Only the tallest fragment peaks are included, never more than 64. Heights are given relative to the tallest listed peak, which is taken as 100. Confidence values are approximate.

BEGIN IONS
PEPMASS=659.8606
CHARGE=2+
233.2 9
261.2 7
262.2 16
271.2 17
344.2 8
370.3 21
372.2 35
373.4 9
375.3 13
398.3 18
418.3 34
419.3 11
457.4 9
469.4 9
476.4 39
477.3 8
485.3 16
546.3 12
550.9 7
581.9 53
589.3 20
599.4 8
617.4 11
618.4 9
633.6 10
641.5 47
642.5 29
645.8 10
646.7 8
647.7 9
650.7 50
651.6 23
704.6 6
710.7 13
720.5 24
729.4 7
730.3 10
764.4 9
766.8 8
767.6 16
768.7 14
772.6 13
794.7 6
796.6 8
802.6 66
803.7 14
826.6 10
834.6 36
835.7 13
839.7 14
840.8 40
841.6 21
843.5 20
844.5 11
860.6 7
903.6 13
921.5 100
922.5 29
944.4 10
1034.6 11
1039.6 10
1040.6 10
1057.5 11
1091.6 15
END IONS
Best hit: GVAGISNMLTISR (confidence 99%)
Mods: none
Calculated mass: 1317.7075 Da
Precursor error: -0.6 ppm
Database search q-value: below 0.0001
Residues whose order the peaks leave open: G1-V2, S12-R13
Peak identities:
262.2: y2
375.3: y3
476.4: y4
589.3: y5
720.5: y6
834.6: y7
921.5: y8
1034.6: y9
1091.6: y10
581.9: y11²⁺
398.3: b5
485.3: b6
599.4: b7
730.3: b8
843.5: b9
944.4: b10
1057.5: b11
826.6: b9-NH3
1039.6: b11-H2O
370.3: a5
457.4: a6
650.7: parent-H2O²⁺
477.3: y4 iso1
835.7: y7 iso1
844.5: b9 iso1
922.5: y8 iso1

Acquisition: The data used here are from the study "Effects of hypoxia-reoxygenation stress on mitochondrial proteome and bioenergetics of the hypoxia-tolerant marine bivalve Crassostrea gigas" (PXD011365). The sample was obtained from Magallana gigas. Sample details: material: gill mitochondria; extract: phosphoprotein-enriched mitochondrial proteins. Protein cleavage by trypsin. Expect fragment mass errors of up to 0.5 m/z.